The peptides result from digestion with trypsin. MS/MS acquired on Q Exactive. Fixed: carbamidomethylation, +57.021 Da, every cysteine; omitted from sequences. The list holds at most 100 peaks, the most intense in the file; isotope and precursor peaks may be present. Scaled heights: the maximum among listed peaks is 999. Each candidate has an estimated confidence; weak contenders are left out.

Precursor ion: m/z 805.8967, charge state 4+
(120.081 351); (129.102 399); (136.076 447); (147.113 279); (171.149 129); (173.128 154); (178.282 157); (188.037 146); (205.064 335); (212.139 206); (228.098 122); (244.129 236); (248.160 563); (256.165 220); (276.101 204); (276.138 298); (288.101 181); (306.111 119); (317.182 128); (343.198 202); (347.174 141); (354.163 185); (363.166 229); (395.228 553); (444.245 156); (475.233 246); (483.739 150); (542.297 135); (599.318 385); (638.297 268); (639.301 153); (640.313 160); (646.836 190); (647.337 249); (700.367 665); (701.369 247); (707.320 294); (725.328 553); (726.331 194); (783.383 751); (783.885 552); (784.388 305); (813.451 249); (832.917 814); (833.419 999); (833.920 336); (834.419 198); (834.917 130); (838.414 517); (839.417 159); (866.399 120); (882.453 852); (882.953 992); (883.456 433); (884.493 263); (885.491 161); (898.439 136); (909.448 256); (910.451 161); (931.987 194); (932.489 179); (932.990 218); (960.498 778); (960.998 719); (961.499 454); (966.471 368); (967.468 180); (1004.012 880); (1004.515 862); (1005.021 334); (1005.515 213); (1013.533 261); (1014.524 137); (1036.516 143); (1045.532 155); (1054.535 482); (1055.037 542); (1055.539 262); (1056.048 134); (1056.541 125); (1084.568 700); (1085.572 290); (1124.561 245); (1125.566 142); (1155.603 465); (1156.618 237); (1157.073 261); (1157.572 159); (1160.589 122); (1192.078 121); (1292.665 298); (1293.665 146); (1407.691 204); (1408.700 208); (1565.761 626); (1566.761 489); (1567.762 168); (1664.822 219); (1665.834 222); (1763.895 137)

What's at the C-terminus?
Lysine, written K.

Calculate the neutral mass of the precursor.
3219.558 Da, where the mass equals 4 times (m/z − 1.00728).

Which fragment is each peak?
y1+	147.11
y2+	248.16
y3+	395.23
y4+	542.30
y5+	599.32
y6+	700.37
y7+	813.45
y8+	884.49
y9+	1013.53
y10+	1084.57
y11+	1155.60
y12+	1292.67
y12++	646.84
y13+	1407.69
y15+	1565.76
y15++	783.38
y16+	1664.82
y16++	832.92
y17+	1763.90
y17++	882.45
y18++	931.99
y19++	960.50
y20++	1004.01
y21++	1054.54
y24++	1192.08
b2+	276.14
b3+	347.17
b4+	475.23
b5+	638.30
b6+	725.33
b6++	363.17
b7+	838.41
b8+	909.45
b9+	966.47
b9++	483.74
y1-H2O+	129.10
y21-H2O++	1045.53
b2-CH4SO+	212.14
b6-H2O+	707.32
b6-H2O++	354.16
b18-H2O++	898.44
GM[Oxidation] internal	205.06
SGV internal	244.13
GVV internal	256.17
AGM[Oxidation] internal	276.10
GM[Oxidation]T-H2O internal	288.10
GM[Oxidation]T internal	306.11
SGVV internal	343.20
immonium F	120.08
immonium Y	136.08
b5+ 13C	639.30
y12++ 13C	647.34
y6+ 13C	701.37
b6+ 13C	726.33
y15++ 13C	783.89
y15++ 13C2	784.39
y16++ 13C	833.42
y16++ 13C2	833.92
y16++ 13C3	834.42
b7+ 13C	839.42
y17++ 13C	882.95
y17++ 13C2	883.46
y8+ 13C	885.49
b8+ 13C	910.45
y18++ 13C	932.49
y18++ 13C2	932.99
y19++ 13C	961.00
y19++ 13C2	961.50
b9+ 13C	967.47
y20++ 13C	1004.52
y20++ 13C2	1005.02
y20++ 13C3	1005.52
y21++ 13C	1055.04
y21++ 13C2	1055.54
y21++ 13C3	1056.05
y10+ 13C	1085.57
y12+ 13C	1293.67
y13+ 13C	1408.70
y15+ 13C	1566.76
y15+ 13C2	1567.76
y16+ 13C	1665.83

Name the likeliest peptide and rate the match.
M[Oxidation]KAQYSIAGM[Oxidation]TSGVVVGTDHAAEAITGFFTK 99%

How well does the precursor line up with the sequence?
theoretical_mz=805.8968; error=-0.1 ppm.